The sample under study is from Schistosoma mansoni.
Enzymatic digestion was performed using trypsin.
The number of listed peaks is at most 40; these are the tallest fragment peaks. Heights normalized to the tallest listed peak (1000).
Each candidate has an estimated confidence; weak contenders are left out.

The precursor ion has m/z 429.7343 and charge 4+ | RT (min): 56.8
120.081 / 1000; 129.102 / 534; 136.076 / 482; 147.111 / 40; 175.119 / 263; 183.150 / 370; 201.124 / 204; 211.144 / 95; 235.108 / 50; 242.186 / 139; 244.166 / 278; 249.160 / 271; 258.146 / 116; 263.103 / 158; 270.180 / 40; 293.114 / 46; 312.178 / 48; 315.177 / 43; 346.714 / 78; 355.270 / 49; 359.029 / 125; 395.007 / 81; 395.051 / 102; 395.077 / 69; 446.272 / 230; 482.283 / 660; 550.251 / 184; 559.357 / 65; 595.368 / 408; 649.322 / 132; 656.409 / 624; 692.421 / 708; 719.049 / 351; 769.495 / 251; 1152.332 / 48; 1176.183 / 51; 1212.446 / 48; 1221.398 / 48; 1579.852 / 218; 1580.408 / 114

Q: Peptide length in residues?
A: 14 residues long.

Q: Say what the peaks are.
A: immonium F at 120.081, immonium Y at 136.076, y1 at 175.119, internal LP-28 at 183.150, internal LP at 211.144, internal FD-28 at 235.108, b2 at 258.146, internal FD at 263.103, internal EY at 293.114, y2 at 312.178, y6^2 at 346.714, y4 at 482.283, b4 at 550.251, y5 at 595.368, b5 at 649.322, y6 at 692.421

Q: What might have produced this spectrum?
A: KEYEVFDLPLGLHR
Confidence: high